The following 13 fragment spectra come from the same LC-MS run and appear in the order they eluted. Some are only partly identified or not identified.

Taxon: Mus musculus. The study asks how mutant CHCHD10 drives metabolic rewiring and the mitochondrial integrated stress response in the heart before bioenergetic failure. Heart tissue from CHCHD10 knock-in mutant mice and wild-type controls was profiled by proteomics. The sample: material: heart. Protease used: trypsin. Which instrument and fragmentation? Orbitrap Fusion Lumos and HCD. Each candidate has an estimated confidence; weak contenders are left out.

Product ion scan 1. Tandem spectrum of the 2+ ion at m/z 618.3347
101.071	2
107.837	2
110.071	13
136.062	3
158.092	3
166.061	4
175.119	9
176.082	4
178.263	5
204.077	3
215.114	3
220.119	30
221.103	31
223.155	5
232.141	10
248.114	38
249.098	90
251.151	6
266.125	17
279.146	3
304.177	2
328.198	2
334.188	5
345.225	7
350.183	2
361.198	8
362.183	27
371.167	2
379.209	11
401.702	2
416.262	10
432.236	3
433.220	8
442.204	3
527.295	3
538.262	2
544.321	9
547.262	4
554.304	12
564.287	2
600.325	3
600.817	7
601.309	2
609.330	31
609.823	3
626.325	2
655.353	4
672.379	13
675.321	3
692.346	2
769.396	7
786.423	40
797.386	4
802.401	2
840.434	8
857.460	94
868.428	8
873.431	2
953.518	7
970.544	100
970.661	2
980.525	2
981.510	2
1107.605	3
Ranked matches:
1. QHLANQQALGR: 0.99
Precursor error: +1.4 ppm
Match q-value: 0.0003
Species: Mus musculus
Order taken from the database: none
Assignments:
101.071	2	a1
107.837	2	unassigned
110.071	13	H immonium
136.062	3	unassigned
158.092	3	y1-NH3
166.061	4	unassigned
175.119	9	y1
176.082	4	unassigned
178.263	5	unassigned
204.077	3	unassigned
215.114	3	y2-NH3
220.119	30	unassigned
221.103	31	unassigned
223.155	5	HL-CO internal
232.141	10	y2
248.114	38	b2-H2O
249.098	90	b2-NH3
251.151	6	HL internal
266.125	17	b2
279.146	3	unassigned
304.177	2	unassigned
328.198	2	y3-NH3
334.188	5	unassigned
345.225	7	y3
350.183	2	unassigned
361.198	8	b3-H2O
362.183	27	b3-NH3
371.167	2	NQQ internal
379.209	11	b3
401.702	2	b7-H2O(2+)
416.262	10	y4
432.236	3	b4-H2O
433.220	8	b4-NH3
442.204	3	ANQQ internal
527.295	3	y5-NH3
538.262	2	unassigned
544.321	9	y5
547.262	4	b5-NH3
554.304	12	y10(2+)
564.287	2	b5
600.325	3	unassigned
600.817	7	unassigned
601.309	2	unassigned
609.330	31	p-H2O(2+)
609.823	3	p-NH3(2+)
626.325	2	unassigned
655.353	4	y6-NH3
672.379	13	y6
675.321	3	b6-NH3
692.346	2	b6
769.396	7	y7-NH3
786.423	40	y7
797.386	4	unassigned
802.401	2	b7-H2O
840.434	8	y8-NH3
857.460	94	y8
868.428	8	unassigned
873.431	2	b8-H2O
953.518	7	y9-NH3
970.544	100	y9
970.661	2	unassigned
980.525	2	unassigned
981.510	2	unassigned
1107.605	3	y10

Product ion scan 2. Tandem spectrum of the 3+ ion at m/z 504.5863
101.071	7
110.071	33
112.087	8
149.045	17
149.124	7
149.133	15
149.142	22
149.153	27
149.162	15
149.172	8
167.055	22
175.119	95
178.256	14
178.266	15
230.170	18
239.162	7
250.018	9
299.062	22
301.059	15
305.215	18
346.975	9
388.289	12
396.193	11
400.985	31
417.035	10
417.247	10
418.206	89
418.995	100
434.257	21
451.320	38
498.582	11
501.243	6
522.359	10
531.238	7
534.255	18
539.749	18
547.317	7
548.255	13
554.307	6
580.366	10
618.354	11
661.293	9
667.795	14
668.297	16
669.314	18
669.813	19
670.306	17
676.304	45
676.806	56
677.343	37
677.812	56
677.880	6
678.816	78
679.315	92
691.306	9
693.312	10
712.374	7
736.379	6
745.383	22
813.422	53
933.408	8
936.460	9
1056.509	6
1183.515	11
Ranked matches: unidentified

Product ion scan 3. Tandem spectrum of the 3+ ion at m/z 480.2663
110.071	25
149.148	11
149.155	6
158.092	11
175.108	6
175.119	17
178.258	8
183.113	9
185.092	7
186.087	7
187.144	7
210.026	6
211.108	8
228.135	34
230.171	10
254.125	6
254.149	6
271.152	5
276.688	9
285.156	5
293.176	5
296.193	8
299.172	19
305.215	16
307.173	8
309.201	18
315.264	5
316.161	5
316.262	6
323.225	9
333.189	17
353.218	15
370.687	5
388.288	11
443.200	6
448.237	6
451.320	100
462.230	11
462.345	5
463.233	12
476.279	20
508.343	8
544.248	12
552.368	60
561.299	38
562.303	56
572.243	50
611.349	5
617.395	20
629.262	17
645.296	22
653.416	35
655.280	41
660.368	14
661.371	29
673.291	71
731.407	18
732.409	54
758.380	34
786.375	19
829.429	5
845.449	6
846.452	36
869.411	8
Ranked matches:
1. NRDGETLTTK(+304.21): 0.99
Precursor error: +1.6 ppm
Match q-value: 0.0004
Species: Mus musculus
Order taken from the database: N1-R2, D3-G4
Assignments:
110.071	25	unassigned
149.148	11	unassigned
149.155	6	unassigned
158.092	11	unassigned
175.108	6	unassigned
175.119	17	unassigned
178.258	8	unassigned
183.113	9	unassigned
185.092	7	unassigned
186.087	7	unassigned
187.144	7	unassigned
210.026	6	unassigned
211.108	8	unassigned
228.135	34	unassigned
230.171	10	unassigned
254.125	6	b2-NH3
254.149	6	unassigned
271.152	5	b2
276.688	9	y2(2+)
285.156	5	unassigned
293.176	5	unassigned
296.193	8	unassigned
299.172	19	unassigned
305.215	16	intact tag
307.173	8	unassigned
309.201	18	unassigned
315.264	5	unassigned
316.161	5	unassigned
316.262	6	unassigned
323.225	9	unassigned
333.189	17	unassigned
353.218	15	unassigned
370.687	5	unassigned
388.288	11	unassigned
443.200	6	b4
448.237	6	unassigned
451.320	100	y1
462.230	11	unassigned
462.345	5	unassigned
463.233	12	unassigned
476.279	20	unassigned
508.343	8	unassigned
544.248	12	a5
552.368	60	y2
561.299	38	unassigned
562.303	56	unassigned
572.243	50	b5
611.349	5	unassigned
617.395	20	unassigned
629.262	17	unassigned
645.296	22	a6
653.416	35	y3
655.280	41	b6-H2O
660.368	14	unassigned
661.371	29	unassigned
673.291	71	b6
731.407	18	unassigned
732.409	54	unassigned
758.380	34	a7
786.375	19	b7
829.429	5	unassigned
845.449	6	unassigned
846.452	36	unassigned
869.411	8	b8-H2O

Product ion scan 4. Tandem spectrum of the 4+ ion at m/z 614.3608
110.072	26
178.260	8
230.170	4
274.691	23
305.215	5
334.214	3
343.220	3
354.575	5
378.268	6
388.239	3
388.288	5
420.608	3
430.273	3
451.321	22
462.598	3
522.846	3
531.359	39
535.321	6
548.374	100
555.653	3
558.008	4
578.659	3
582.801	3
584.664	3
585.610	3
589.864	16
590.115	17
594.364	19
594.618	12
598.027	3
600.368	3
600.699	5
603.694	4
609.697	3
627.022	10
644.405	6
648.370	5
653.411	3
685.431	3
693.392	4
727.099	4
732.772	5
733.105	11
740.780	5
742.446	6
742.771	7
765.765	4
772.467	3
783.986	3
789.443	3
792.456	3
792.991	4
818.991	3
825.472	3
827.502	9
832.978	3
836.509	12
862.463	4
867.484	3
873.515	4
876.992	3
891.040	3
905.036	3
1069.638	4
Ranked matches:
1. (+304.21)-RVK(+304.21)S(+79.97)PEPVTSHPK(+304.21): 0.99
Precursor error: +6.7 ppm
Species: Mus musculus
Order taken from the database: R1-S4, P5-E6, P7-V8
Assignments:
110.072	26	H immonium
178.260	8	unassigned
230.170	4	unassigned
274.691	23	y2(2+)
305.215	5	intact tag
334.214	3	unassigned
343.220	3	y3(2+)
354.575	5	unassigned
378.268	6	unassigned
388.239	3	unassigned
388.288	5	unassigned
420.608	3	unassigned
430.273	3	unassigned
451.321	22	y1
462.598	3	b6(3+)
522.846	3	unassigned
531.359	39	b4-H3PO4(2+)
535.321	6	y7(2+)
548.374	100	y2
555.653	3	unassigned
558.008	4	unassigned
578.659	3	unassigned
582.801	3	unassigned
584.664	3	unassigned
585.610	3	unassigned
589.864	16	p-H3PO4(4+)
590.115	17	p-H3PO4(4+) iso1
594.364	19	unassigned
594.618	12	unassigned
598.027	3	unassigned
600.368	3	unassigned
600.699	5	unassigned
603.694	4	unassigned
609.697	3	unassigned
627.022	10	unassigned
644.405	6	b6-H3PO4(2+)
648.370	5	y9(2+)
653.411	3	unassigned
685.431	3	y3
693.392	4	b6(2+)
727.099	4	unassigned
732.772	5	unassigned
733.105	11	unassigned
740.780	5	unassigned
742.446	6	unassigned
742.771	7	unassigned
765.765	4	unassigned
772.467	3	y4
783.986	3	unassigned
789.443	3	unassigned
792.456	3	unassigned
792.991	4	b9-H3PO4(2+)
818.991	3	unassigned
825.472	3	unassigned
827.502	9	unassigned
832.978	3	b9-H2O(2+)
836.509	12	b10-H3PO4(2+)
862.463	4	unassigned
867.484	3	unassigned
873.515	4	y5
876.992	3	unassigned
891.040	3	unassigned
905.036	3	b11-H3PO4(2+)
1069.638	4	y7

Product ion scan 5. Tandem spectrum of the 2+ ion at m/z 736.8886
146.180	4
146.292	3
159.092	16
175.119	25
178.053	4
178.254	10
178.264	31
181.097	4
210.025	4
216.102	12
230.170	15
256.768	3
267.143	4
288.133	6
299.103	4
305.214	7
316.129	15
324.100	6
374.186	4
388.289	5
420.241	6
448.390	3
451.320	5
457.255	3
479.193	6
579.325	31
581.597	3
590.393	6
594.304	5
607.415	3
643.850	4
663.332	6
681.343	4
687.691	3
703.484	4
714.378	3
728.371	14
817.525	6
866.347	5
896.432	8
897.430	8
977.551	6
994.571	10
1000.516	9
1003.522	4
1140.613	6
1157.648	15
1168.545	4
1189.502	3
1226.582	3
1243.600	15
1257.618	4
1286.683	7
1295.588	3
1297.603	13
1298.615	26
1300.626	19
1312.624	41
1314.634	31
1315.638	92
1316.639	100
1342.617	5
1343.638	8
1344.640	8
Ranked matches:
1. WEYC(+57.02)NLK(+304.21)R: 0.98
Precursor error: +4.1 ppm
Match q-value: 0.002
Species: Mus musculus
Order taken from the database: C4-L6
Assignments:
146.180	4	unassigned
146.292	3	unassigned
159.092	16	W immonium
175.119	25	y1
178.053	4	unassigned
178.254	10	unassigned
178.264	31	unassigned
181.097	4	unassigned
210.025	4	unassigned
216.102	12	unassigned
230.170	15	unassigned
256.768	3	unassigned
267.143	4	unassigned
288.133	6	a2
299.103	4	unassigned
305.214	7	intact tag
316.129	15	b2
324.100	6	unassigned
374.186	4	unassigned
388.289	5	unassigned
420.241	6	unassigned
448.390	3	unassigned
451.320	5	unassigned
457.255	3	unassigned
479.193	6	b3
579.325	31	y6(2+)
581.597	3	unassigned
590.393	6	y2-NH3
594.304	5	unassigned
607.415	3	y2
643.850	4	y7(2+)
663.332	6	unassigned
681.343	4	unassigned
687.691	3	unassigned
703.484	4	y3-NH3
714.378	3	unassigned
728.371	14	p-NH3(2+)
817.525	6	y4-NH3
866.347	5	b6
896.432	8	unassigned
897.430	8	unassigned
977.551	6	y5-NH3
994.571	10	y5
1000.516	9	unassigned
1003.522	4	unassigned
1140.613	6	y6-NH3
1157.648	15	y6
1168.545	4	unassigned
1189.502	3	unassigned
1226.582	3	unassigned
1243.600	15	unassigned
1257.618	4	unassigned
1286.683	7	y7
1295.588	3	unassigned
1297.603	13	unassigned
1298.615	26	unassigned
1300.626	19	unassigned
1312.624	41	unassigned
1314.634	31	unassigned
1315.638	92	unassigned
1316.639	100	unassigned
1342.617	5	unassigned
1343.638	8	unassigned
1344.640	8	unassigned

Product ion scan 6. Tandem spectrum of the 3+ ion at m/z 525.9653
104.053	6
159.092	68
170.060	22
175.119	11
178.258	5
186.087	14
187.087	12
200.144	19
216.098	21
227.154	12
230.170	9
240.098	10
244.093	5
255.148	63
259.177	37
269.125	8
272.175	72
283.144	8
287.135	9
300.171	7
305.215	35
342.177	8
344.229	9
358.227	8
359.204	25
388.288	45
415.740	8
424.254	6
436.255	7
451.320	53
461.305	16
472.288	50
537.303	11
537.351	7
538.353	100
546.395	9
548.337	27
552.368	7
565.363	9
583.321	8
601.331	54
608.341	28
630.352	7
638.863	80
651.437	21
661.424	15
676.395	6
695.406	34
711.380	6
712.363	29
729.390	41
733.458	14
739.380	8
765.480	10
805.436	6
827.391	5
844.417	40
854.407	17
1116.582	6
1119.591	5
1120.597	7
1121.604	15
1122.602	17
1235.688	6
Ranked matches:
1. WLK(+304.21)DQELSPR: 0.99
Precursor error: -0.0 ppm
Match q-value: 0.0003
Species: Mus musculus
Order taken from the database: none
Assignments:
104.053	6	unassigned
159.092	68	W immonium
170.060	22	unassigned
175.119	11	y1
178.258	5	unassigned
186.087	14	unassigned
187.087	12	unassigned
200.144	19	unassigned
216.098	21	DQ-CO internal
227.154	12	unassigned
230.170	9	unassigned
240.098	10	unassigned
244.093	5	DQ internal
255.148	63	y2-NH3
259.177	37	unassigned
269.125	8	unassigned
272.175	72	y2
283.144	8	unassigned
287.135	9	unassigned
300.171	7	b2
305.215	35	intact tag
342.177	8	y3-NH3
344.229	9	unassigned
358.227	8	b3-NH3(2+)
359.204	25	y3
388.288	45	unassigned
415.740	8	b4-NH3(2+)
424.254	6	b4(2+)
436.255	7	unassigned
451.320	53	unassigned
461.305	16	unassigned
472.288	50	y4
537.303	11	unassigned
537.351	7	unassigned
538.353	100	unassigned
546.395	9	LK(+304.21) internal
548.337	27	K(+304.21)D internal
552.368	7	unassigned
565.363	9	unassigned
583.321	8	y5-H2O
601.331	54	y5
608.341	28	unassigned
630.352	7	y8-NH3(2+)
638.863	80	y8(2+)
651.437	21	unassigned
661.424	15	LK(+304.21)D internal
676.395	6	K(+304.21)DQ internal
695.406	34	y9(2+)
711.380	6	y6-H2O
712.363	29	y6-NH3
729.390	41	y6
733.458	14	unassigned
739.380	8	unassigned
765.480	10	unassigned
805.436	6	K(+304.21)DQE internal
827.391	5	y7-NH3
844.417	40	y7
854.407	17	unassigned
1116.582	6	unassigned
1119.591	5	unassigned
1120.597	7	unassigned
1121.604	15	unassigned
1122.602	17	unassigned
1235.688	6	unassigned

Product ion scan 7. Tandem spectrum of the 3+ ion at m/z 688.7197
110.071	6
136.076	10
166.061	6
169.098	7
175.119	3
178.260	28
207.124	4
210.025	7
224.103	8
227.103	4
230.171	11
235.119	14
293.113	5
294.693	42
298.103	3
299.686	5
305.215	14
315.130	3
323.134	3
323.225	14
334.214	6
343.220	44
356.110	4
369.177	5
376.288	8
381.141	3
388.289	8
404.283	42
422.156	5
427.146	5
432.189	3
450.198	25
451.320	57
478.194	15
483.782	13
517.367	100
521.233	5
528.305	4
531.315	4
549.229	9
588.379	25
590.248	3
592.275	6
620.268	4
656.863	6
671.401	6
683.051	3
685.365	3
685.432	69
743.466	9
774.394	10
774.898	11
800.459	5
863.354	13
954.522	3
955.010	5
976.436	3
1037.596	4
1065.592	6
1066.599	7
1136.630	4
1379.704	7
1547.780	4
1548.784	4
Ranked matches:
1. (+304.21)-VIPEN(-17.03)GPAAQDPHK(+304.21): 0.70
Assignments:
110.071	6	H immonium
136.076	10	unassigned
166.061	6	unassigned
169.098	7	PA internal
175.119	3	unassigned
178.260	28	unassigned
207.124	4	PH-CO internal
210.025	7	unassigned
224.103	8	unassigned
227.103	4	PE internal
230.171	11	unassigned
235.119	14	PH internal
293.113	5	unassigned
294.693	42	y2(2+)
298.103	3	unassigned
299.686	5	unassigned
305.215	14	intact tag
315.130	3	AQD internal
323.134	3	N(-17.03)GPA internal
323.225	14	unassigned
334.214	6	unassigned
343.220	44	y3(2+)
356.110	4	unassigned
369.177	5	unassigned
376.288	8	a1
381.141	3	PEN(-17.03)G internal
388.289	8	unassigned
404.283	42	b1
422.156	5	unassigned
427.146	5	unassigned
432.189	3	unassigned
450.198	25	unassigned
451.320	57	y1
478.194	15	PEN(-17.03)GP internal
483.782	13	unassigned
517.367	100	b2
521.233	5	unassigned
528.305	4	unassigned
531.315	4	unassigned
549.229	9	PEN(-17.03)GPA internal
588.379	25	y2
590.248	3	unassigned
592.275	6	unassigned
620.268	4	unassigned
656.863	6	unassigned
671.401	6	unassigned
683.051	3	unassigned
685.365	3	unassigned
685.432	69	y3
743.466	9	b4
774.394	10	y12(2+)
774.898	11	y12(2+) iso1
800.459	5	y4
863.354	13	unassigned
954.522	3	unassigned
955.010	5	unassigned
976.436	3	unassigned
1037.596	4	a8
1065.592	6	b8
1066.599	7	b8 iso1
1136.630	4	b9
1379.704	7	b11
1547.780	4	y12
1548.784	4	y12 iso1

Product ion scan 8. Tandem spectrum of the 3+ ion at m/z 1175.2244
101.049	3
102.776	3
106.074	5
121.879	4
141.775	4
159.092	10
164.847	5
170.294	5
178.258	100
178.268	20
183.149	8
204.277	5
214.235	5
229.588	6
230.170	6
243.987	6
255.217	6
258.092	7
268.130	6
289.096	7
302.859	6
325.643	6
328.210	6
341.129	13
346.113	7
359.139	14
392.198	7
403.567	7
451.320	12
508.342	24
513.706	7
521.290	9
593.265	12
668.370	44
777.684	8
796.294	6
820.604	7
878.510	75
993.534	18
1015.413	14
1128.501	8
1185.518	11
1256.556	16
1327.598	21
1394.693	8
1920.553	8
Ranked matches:
1. (+304.21)-SEC(+57.02)C(+57.02)SSLGAAWGSPC(+57.02)TIC(+57.02)QLDPIC(+57.02)GK(+304.21) via the M+1 peak: 0.90
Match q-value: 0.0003
Species: Mus musculus
Order taken from the database: S1-E2, C3-S6, W11-I17, C18-L20, P22-I23
Assignments:
101.049	3	unassigned
102.776	3	unassigned
106.074	5	unassigned
121.879	4	unassigned
141.775	4	unassigned
159.092	10	W immonium
164.847	5	unassigned
170.294	5	unassigned
178.258	100	unassigned
178.268	20	unassigned
183.149	8	unassigned
204.277	5	unassigned
214.235	5	unassigned
229.588	6	unassigned
230.170	6	unassigned
243.987	6	unassigned
255.217	6	unassigned
258.092	7	PC(+57.02) internal
268.130	6	unassigned
289.096	7	C(+57.02)Q internal
302.859	6	unassigned
325.643	6	unassigned
328.210	6	unassigned
341.129	13	PC(+57.02)T-H2O internal
346.113	7	unassigned
359.139	14	PC(+57.02)T internal
392.198	7	unassigned
403.567	7	unassigned
451.320	12	y1
508.342	24	y2
513.706	7	unassigned
521.290	9	b2
593.265	12	unassigned
668.370	44	y3
777.684	8	unassigned
796.294	6	unassigned
820.604	7	unassigned
878.510	75	y5
993.534	18	y6
1015.413	14	b6
1128.501	8	b7
1185.518	11	b8
1256.556	16	b9
1327.598	21	b10
1394.693	8	y9
1920.553	8	unassigned

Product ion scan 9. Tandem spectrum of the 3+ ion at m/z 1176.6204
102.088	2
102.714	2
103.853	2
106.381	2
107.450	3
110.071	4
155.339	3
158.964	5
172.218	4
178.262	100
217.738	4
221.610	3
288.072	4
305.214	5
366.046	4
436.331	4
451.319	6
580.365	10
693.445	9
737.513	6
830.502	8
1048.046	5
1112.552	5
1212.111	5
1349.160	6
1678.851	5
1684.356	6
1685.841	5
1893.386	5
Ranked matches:
1. (+304.21)-K(+304.21)PDRDDWESGLNAMEC(+57.02)ALHLEK(+304.21) via the M+1 peak: 0.90
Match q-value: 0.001
Species: Mus musculus
Order taken from the database: P2-L18
Assignments:
102.088	2	unassigned
102.714	2	unassigned
103.853	2	unassigned
106.381	2	unassigned
107.450	3	unassigned
110.071	4	H immonium
155.339	3	unassigned
158.964	5	unassigned
172.218	4	unassigned
178.262	100	unassigned
217.738	4	unassigned
221.610	3	unassigned
288.072	4	unassigned
305.214	5	intact tag
366.046	4	unassigned
436.331	4	unassigned
451.319	6	y1
580.365	10	y2
693.445	9	y3
737.513	6	b1
830.502	8	y4
1048.046	5	unassigned
1112.552	5	unassigned
1212.111	5	unassigned
1349.160	6	b18(2+)
1678.851	5	unassigned
1684.356	6	unassigned
1685.841	5	unassigned
1893.386	5	unassigned

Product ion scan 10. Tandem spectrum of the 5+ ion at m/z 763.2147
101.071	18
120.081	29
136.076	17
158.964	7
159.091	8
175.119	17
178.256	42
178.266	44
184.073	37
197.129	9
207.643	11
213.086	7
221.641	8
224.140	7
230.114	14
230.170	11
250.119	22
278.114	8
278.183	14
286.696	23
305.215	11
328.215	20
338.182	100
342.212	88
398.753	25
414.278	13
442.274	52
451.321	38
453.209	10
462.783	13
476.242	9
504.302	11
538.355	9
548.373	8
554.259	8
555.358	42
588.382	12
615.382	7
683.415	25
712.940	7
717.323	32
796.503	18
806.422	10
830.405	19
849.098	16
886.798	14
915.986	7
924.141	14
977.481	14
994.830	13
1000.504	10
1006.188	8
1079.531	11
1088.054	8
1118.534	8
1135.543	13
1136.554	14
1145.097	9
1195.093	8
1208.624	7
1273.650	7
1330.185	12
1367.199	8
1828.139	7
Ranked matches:
1. (+304.21)-HLQLQTQLEQLQEETFRLEAAK(+304.21)DDYR via the M+1 peak: 0.90
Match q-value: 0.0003
Species: Mus musculus
Order taken from the database: T6-Q7, Q10-L11, Q12-D23
Assignments:
101.071	18	Q immonium
120.081	29	F immonium
136.076	17	Y immonium
158.964	7	unassigned
159.091	8	unassigned
175.119	17	y1
178.256	42	unassigned
178.266	44	unassigned
184.073	37	unassigned
197.129	9	unassigned
207.643	11	unassigned
213.086	7	unassigned
221.641	8	b1(2+)
224.140	7	unassigned
230.114	14	QT internal
230.170	11	unassigned
250.119	22	unassigned
278.114	8	unassigned
278.183	14	b2(2+)
286.696	23	unassigned
305.215	11	intact tag
328.215	20	unassigned
338.182	100	y2
342.212	88	b3(2+)
398.753	25	b4(2+)
414.278	13	a1
442.274	52	b1
451.321	38	unassigned
453.209	10	y3
462.783	13	b5(2+)
476.242	9	unassigned
504.302	11	b6-H2O(2+)
538.355	9	unassigned
548.373	8	unassigned
554.259	8	unassigned
555.358	42	b2
588.382	12	unassigned
615.382	7	unassigned
683.415	25	b3
712.940	7	unassigned
717.323	32	unassigned
796.503	18	b4
806.422	10	unassigned
830.405	19	unassigned
849.098	16	y18(3+)
886.798	14	y19(3+)
915.986	7	unassigned
924.141	14	unassigned
977.481	14	unassigned
994.830	13	unassigned
1000.504	10	unassigned
1006.188	8	unassigned
1079.531	11	unassigned
1088.054	8	y15(2+)
1118.534	8	unassigned
1135.543	13	unassigned
1136.554	14	unassigned
1145.097	9	unassigned
1195.093	8	unassigned
1208.624	7	y17(2+)
1273.650	7	unassigned
1330.185	12	unassigned
1367.199	8	unassigned
1828.139	7	unassigned

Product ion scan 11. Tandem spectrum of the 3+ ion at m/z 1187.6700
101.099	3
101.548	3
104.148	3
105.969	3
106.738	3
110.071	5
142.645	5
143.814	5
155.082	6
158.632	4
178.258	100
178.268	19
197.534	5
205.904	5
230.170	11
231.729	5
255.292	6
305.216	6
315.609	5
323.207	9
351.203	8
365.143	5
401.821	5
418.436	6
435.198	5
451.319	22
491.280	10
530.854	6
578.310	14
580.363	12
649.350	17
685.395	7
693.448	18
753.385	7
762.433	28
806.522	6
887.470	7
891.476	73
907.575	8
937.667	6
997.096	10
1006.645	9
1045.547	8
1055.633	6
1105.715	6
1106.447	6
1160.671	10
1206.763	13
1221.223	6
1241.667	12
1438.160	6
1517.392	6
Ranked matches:
1. (+304.21)-GESALEPGPVPETPAGGPVHAVTVVTLLEK(+304.21) via the M+1 peak: 0.99
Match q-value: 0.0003
Species: Mus musculus
Order taken from the database: G1-E2, P7-G8, P9-V10, P11-V22
Assignments:
101.099	3	unassigned
101.548	3	unassigned
104.148	3	unassigned
105.969	3	unassigned
106.738	3	unassigned
110.071	5	H immonium
142.645	5	unassigned
143.814	5	unassigned
155.082	6	PG internal
158.632	4	unassigned
178.258	100	unassigned
178.268	19	unassigned
197.534	5	unassigned
205.904	5	unassigned
230.170	11	unassigned
231.729	5	unassigned
255.292	6	unassigned
305.216	6	intact tag
315.609	5	unassigned
323.207	9	unassigned
351.203	8	PGPV internal
365.143	5	unassigned
401.821	5	unassigned
418.436	6	unassigned
435.198	5	unassigned
451.319	22	y1
491.280	10	b2
530.854	6	unassigned
578.310	14	b3
580.363	12	y2
649.350	17	b4
685.395	7	unassigned
693.448	18	y3
753.385	7	unassigned
762.433	28	b5
806.522	6	y4
887.470	7	unassigned
891.476	73	b6
907.575	8	y5
937.667	6	unassigned
997.096	10	unassigned
1006.645	9	y6
1045.547	8	b8
1055.633	6	unassigned
1105.715	6	y7
1106.447	6	unassigned
1160.671	10	unassigned
1206.763	13	y8
1221.223	6	unassigned
1241.667	12	b10
1438.160	6	unassigned
1517.392	6	unassigned

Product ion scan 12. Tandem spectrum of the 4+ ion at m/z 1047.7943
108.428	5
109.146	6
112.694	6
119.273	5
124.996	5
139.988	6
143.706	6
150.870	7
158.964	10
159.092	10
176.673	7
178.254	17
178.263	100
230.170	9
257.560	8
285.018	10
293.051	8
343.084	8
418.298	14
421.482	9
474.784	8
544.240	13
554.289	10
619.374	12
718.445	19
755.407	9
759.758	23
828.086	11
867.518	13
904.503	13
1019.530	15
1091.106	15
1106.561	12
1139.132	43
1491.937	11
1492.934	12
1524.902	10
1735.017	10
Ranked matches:
1. (+304.21)-ISNVGEDSC(+57.02)TVQWEPPAYDGGQPVLGYILERK(+304.21) via the M+2 peak: 0.90
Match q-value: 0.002
Species: Mus musculus
Order taken from the database: S2-N3, G5-E6, C9-E14, P15-D19, G20-Q22, P23-K32
Assignments:
108.428	5	unassigned
109.146	6	unassigned
112.694	6	unassigned
119.273	5	unassigned
124.996	5	unassigned
139.988	6	unassigned
143.706	6	unassigned
150.870	7	unassigned
158.964	10	unassigned
159.092	10	W immonium
176.673	7	unassigned
178.254	17	unassigned
178.263	100	unassigned
230.170	9	unassigned
257.560	8	unassigned
285.018	10	unassigned
293.051	8	unassigned
343.084	8	unassigned
418.298	14	b1
421.482	9	unassigned
474.784	8	unassigned
544.240	13	PPAYD internal
554.289	10	unassigned
619.374	12	b3
718.445	19	b4
755.407	9	unassigned
759.758	23	y18(3+)
828.086	11	unassigned
867.518	13	y13(2+)
904.503	13	b6
1019.530	15	b7
1091.106	15	unassigned
1106.561	12	b8
1139.132	43	y18(2+)
1491.937	11	y10
1492.934	12	y10 iso1
1524.902	10	unassigned
1735.017	10	unassigned

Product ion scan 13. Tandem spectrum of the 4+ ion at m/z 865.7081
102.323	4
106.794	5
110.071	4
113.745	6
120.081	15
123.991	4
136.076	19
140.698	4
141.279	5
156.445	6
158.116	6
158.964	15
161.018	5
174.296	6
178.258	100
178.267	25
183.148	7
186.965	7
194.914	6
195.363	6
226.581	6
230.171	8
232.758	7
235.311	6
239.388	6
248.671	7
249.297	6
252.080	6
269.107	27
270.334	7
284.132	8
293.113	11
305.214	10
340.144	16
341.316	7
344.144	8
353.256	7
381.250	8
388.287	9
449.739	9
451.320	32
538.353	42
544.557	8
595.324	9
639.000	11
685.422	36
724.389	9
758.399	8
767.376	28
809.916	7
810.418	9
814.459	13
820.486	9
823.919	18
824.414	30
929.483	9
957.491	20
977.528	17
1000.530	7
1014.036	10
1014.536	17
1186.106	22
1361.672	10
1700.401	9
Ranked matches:
1. MHAAYIRPGGVHQDLPLGLLDDIYEFSK(+304.21): 0.90
Precursor error: +1.5 ppm
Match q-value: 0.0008
Species: Mus musculus
Order taken from the database: M1-H2, A4-D14, P16-G18, L20-I23
Assignments:
102.323	4	unassigned
106.794	5	unassigned
110.071	4	H immonium
113.745	6	unassigned
120.081	15	F immonium
123.991	4	unassigned
136.076	19	Y immonium
140.698	4	unassigned
141.279	5	unassigned
156.445	6	unassigned
158.116	6	unassigned
158.964	15	unassigned
161.018	5	unassigned
174.296	6	unassigned
178.258	100	unassigned
178.267	25	unassigned
183.148	7	unassigned
186.965	7	unassigned
194.914	6	unassigned
195.363	6	unassigned
226.581	6	unassigned
230.171	8	unassigned
232.758	7	unassigned
235.311	6	unassigned
239.388	6	unassigned
248.671	7	unassigned
249.297	6	unassigned
252.080	6	unassigned
269.107	27	b2
270.334	7	unassigned
284.132	8	unassigned
293.113	11	unassigned
305.214	10	intact tag
340.144	16	b3
341.316	7	unassigned
344.144	8	LDD internal
353.256	7	unassigned
381.250	8	LPLG internal
388.287	9	unassigned
449.739	9	unassigned
451.320	32	y1
538.353	42	y2
544.557	8	unassigned
595.324	9	unassigned
639.000	11	unassigned
685.422	36	y3
724.389	9	unassigned
758.399	8	unassigned
767.376	28	b14(2+)
809.916	7	unassigned
810.418	9	unassigned
814.459	13	y4
820.486	9	unassigned
823.919	18	b15(2+)
824.414	30	b15(2+) iso1
929.483	9	unassigned
957.491	20	b18(2+)
977.528	17	y5
1000.530	7	unassigned
1014.036	10	b19(2+)
1014.536	17	b19(2+) iso1
1186.106	22	unassigned
1361.672	10	unassigned
1700.401	9	unassigned